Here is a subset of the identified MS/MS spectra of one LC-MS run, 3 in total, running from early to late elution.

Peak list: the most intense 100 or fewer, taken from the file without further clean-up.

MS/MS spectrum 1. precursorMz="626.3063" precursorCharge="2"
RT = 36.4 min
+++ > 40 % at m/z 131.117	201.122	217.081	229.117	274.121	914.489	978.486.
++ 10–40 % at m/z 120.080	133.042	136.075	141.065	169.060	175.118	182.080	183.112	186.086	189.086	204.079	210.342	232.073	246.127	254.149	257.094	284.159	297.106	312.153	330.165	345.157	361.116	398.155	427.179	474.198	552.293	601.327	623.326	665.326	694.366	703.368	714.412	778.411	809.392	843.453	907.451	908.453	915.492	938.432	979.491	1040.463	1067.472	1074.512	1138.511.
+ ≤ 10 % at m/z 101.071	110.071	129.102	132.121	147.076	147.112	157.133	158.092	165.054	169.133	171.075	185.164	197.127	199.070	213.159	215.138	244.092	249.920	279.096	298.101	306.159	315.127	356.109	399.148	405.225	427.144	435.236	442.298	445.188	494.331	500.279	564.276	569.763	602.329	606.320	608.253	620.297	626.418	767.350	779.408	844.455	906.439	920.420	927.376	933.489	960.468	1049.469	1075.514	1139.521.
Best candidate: IC(cam)AEITEIM(ox)R
Confidence in the match: almost certain
Mods: carbamidomethylation on C2 and oxidation on M9
Matched intensity: 40%
Bonds covered: 8 of 9
What each peak is:
133.042,Imm-C(cam)
158.092,y(1)-17
175.118,y(1)
246.127,a(2)
274.121,b(2)
345.157,b(3)
361.116,internal C(cam)AE
435.236,y(3)
474.198,b(4)
500.279,y(4)-64
564.276,y(4)
569.763,y(9)^2
601.327,y(5)-64
602.329,y(5)-64+i
665.326,y(5)
714.412,y(6)-64
778.411,y(6)
779.408,y(6)+i
843.453,y(7)-64
844.455,y(7)-64+i
907.451,y(7)
908.453,y(7)+i
914.489,y(8)-64
915.492,y(8)-64+i
960.468,y(8)-18
978.486,y(8)
979.491,y(8)+i
1074.512,y(9)-64
1075.514,y(9)-64+i
1138.511,y(9)
1139.521,y(9)+i

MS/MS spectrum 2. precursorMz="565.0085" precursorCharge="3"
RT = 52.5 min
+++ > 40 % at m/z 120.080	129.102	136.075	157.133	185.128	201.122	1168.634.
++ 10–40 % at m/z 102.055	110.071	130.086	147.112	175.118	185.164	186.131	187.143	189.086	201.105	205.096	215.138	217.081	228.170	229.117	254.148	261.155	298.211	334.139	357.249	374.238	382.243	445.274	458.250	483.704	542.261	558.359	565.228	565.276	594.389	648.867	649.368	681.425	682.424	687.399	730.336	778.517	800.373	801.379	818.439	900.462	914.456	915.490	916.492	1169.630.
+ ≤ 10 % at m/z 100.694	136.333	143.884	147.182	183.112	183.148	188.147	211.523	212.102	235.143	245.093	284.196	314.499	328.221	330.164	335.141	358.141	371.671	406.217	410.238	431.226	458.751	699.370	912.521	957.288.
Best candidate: IAIVKPGVPMEIALNK
Confidence in the match: almost certain
Mods: none
Matched intensity: 47%
Bonds covered: 12 of 15
What each peak is:
102.055,Imm-E
129.102,y(1)-18
130.086,y(1)-17
147.112,y(1)
157.133,a(2)
185.128,b(2)
186.131,b(2)+i
254.148,internal PGV
261.155,y(2)
284.196,internal AIV
298.211,b(3)
358.141,internal PME
374.238,y(3)
382.243,internal VKPG
445.274,y(4)
458.250,y(8)^2
458.751,y(8)^2+i
542.261,internal PMEIA
558.359,y(5)
648.867,y(12)^2
649.368,y(12)^2+i
687.399,y(6)
778.517,b(8)
818.439,y(7)
915.490,y(8)
916.492,y(8)+i
1168.634,y(11)
1169.630,y(11)+i

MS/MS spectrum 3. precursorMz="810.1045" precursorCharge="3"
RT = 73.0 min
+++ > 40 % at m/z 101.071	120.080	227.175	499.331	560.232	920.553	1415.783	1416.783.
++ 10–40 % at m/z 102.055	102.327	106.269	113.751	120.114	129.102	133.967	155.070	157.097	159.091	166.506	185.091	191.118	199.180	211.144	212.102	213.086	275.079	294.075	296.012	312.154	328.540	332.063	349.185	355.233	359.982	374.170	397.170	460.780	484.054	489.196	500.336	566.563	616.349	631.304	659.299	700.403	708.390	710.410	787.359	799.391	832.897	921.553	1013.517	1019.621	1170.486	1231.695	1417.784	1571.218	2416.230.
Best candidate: IIQPEFDAVPSPDVPIAILEHK
Confidence in the match: highly likely
Mods: none
Matched intensity: 59%
Bonds covered: 7 of 21
What each peak is:
101.071,Imm-Q
102.055,Imm-E
120.080,Imm-F
129.102,y(1)-18
199.180,a(2)
227.175,b(2)
312.154,internal PDV
355.233,b(3)
374.170,internal PEF
397.170,internal PSPD
460.780,y(8)^2
489.196,internal PEFD
560.232,internal PEFDA
616.349,y(11)^2
659.299,internal PEFDAV
708.390,y(13)^2
710.410,y(6)
920.553,y(8)
921.553,y(8)+i
1013.517,b(9)
1019.621,y(9)
1231.695,y(11)
1415.783,y(13)
1416.783,y(13)+i
1417.784,y(13)+2i

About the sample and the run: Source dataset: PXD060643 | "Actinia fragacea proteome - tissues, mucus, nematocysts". This sample is of Actinia fragacea origin. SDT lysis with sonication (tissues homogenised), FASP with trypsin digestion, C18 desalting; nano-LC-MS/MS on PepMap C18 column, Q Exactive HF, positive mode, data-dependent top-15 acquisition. Proteolysis: trypsin. What were the spectra measured on? Q Exactive HF.